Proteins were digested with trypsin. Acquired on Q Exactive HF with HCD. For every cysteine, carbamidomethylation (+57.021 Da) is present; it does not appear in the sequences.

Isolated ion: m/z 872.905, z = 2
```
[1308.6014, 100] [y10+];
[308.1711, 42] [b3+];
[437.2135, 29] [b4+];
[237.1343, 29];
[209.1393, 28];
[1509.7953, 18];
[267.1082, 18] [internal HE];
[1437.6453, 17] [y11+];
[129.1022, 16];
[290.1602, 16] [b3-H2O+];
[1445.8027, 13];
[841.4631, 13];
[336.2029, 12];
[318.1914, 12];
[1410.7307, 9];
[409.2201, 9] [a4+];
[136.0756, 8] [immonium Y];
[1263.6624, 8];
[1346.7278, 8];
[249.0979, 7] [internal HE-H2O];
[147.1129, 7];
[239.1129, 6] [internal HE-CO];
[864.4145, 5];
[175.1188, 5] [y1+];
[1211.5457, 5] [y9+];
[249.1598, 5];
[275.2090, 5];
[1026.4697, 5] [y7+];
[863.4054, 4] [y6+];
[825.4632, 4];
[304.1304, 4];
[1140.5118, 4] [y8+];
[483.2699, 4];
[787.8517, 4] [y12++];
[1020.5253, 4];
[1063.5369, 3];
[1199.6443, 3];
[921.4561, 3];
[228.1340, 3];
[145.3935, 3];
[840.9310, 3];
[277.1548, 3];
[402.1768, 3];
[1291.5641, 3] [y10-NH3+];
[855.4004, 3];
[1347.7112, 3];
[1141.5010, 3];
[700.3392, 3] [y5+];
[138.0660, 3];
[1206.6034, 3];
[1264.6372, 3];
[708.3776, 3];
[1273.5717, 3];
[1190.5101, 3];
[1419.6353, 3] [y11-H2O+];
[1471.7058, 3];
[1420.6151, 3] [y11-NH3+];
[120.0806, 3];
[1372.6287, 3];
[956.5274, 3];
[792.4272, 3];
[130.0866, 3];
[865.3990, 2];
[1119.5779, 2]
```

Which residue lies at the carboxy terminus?
Arginine, symbol R.

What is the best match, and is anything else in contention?
#1 GLHEPANYYQAYYR: almost certain
Likely interfering peptide: HVVFGSVVEGM[Oxidation]DVVKK (2+), giving y1+ 147.1129, b2+ 237.1343, y2+ 275.2090, b3+ 336.2029, b4+ 483.2699, y7+ 792.4272, b8+ 825.4632, y12+ 1263.6624, y13+ 1410.7307, y14+ 1509.7953